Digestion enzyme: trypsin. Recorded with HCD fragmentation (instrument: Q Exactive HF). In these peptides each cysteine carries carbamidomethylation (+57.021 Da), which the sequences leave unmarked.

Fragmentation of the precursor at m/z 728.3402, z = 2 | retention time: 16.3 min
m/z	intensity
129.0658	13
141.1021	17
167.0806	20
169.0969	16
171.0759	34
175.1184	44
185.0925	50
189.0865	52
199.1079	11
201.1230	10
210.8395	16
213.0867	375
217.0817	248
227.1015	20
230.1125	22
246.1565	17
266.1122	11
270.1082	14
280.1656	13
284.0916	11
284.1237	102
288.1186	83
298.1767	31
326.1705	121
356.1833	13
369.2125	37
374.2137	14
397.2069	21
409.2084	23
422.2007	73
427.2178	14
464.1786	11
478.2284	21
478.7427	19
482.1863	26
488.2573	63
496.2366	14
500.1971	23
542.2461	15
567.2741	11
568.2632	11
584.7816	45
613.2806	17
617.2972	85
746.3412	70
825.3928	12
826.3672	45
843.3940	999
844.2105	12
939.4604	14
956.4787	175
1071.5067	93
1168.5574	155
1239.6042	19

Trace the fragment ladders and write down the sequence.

The neutral mass calculated from the precursor m/z 728.3402 and charge 2+ is 1454.666 Da.

The y-ion series, read from the C-terminus, with a start of 19.018 (water plus a proton):
y1 175.1184: +156.1006 = R
y2 246.1565: +71.0381 = A
y3 374.2137: +128.0572 = Q
y4 488.2573: +114.0436 = N
y5 617.2972: +129.0399 = E
y6 746.3412: +129.0440 = E
y7 843.3940: +97.0528 = P
y8 956.4787: +113.0847 = L/I
y9 1071.5067: +115.0280 = D
y10 1168.5574: +97.0507 = P
y11 1239.6042: +71.0468 = A
The gap from the last y ion to the whole peptide (MH+) is 216.07, which corresponds to a mass that would fit D + T, or E + S

b ladder, starting at 1.007 for a proton, read from the N-terminus:
b2 217.0817: +216.0744 = a mass that would fit D + T, or E + S
b3 288.1186: +71.0369 = A
b5 500.1971: +212.0785 = a mass that would fit D + P
b6 613.2806: +113.0835 = L/I

Result: [gap 216.0744]APDLPEENQAR, incomplete where a mass is shown. L = Leu or Ile.

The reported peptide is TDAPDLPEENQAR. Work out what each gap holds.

216.0744: TD, 216.075 by calculation
Its calculated mass is 1454.664 Da, and the precursor gives 1454.666.

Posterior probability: 99%
Annotation: 175.1184 is y1, 246.1565 is y2, 374.2137 is y3, 488.2573 is y4, 617.2972 is y5, 746.3412 is y6, 843.3940 is y7, 422.2007 is y7²⁺, 956.4787 is y8, 478.7427 is y8²⁺, 1071.5067 is y9, 1168.5574 is y10, 584.7816 is y10²⁺, 1239.6042 is y11, 217.0817 is b2, 288.1186 is b3, 500.1971 is b5, 613.2806 is b6, 826.3672 is y7-NH3, 939.4604 is y8-NH3, 270.1082 is b3-H2O, 482.1863 is b5-H2O, 189.0865 is a2, 141.1021 is internal AP-CO, 169.0969 is internal AP, 185.0925 is internal PD-CO, 199.1079 is internal PE-CO, 213.0867 is internal PD, 227.1015 is internal PE, 284.1237 is internal DAP, 326.1705 is internal PDL, 397.2069 is internal APDL